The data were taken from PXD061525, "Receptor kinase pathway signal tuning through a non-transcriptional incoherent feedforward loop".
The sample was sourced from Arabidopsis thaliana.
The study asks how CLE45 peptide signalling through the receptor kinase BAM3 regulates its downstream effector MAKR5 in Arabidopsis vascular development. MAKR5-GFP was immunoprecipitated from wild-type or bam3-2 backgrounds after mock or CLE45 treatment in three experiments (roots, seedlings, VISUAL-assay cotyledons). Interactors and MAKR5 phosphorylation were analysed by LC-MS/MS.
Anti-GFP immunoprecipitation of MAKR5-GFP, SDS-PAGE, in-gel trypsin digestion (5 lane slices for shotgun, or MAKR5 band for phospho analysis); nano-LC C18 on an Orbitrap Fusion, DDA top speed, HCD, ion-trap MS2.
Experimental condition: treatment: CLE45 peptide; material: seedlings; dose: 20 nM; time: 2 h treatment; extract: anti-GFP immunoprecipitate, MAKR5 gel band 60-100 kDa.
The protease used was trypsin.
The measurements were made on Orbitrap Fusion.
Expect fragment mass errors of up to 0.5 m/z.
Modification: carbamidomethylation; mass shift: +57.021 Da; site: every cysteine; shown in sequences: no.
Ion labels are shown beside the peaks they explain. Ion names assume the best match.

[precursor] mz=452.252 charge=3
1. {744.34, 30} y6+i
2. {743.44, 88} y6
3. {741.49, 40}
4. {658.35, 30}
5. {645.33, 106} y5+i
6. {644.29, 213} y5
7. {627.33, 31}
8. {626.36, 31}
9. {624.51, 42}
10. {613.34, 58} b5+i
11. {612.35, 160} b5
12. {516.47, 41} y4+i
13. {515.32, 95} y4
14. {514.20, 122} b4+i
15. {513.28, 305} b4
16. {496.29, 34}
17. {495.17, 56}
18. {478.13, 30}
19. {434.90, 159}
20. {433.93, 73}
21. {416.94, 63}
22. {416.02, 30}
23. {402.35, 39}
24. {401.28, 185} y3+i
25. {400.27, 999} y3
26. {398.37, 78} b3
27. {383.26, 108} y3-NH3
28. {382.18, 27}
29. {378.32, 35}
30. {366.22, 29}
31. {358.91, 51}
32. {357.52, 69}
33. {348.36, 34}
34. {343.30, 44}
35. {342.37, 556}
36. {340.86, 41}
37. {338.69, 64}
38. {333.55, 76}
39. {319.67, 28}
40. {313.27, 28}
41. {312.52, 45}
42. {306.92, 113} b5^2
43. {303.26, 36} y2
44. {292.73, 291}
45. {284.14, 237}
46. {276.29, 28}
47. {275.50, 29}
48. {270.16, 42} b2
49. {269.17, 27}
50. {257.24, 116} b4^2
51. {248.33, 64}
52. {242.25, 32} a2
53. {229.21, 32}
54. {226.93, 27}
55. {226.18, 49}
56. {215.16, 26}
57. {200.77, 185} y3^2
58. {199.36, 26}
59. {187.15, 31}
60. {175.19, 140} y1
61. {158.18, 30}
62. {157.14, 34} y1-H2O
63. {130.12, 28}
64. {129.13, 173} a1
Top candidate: RIKDVVEDPQR
Estimated confidence: confident
Could also be: none found
Modified residues: none
Molecular formula: C57H99N19O19
Calculated monoisotopic mass: 1353.7365 Da
Bond coverage: 9 of 10
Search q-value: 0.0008
Observed mass: 1353.734 Da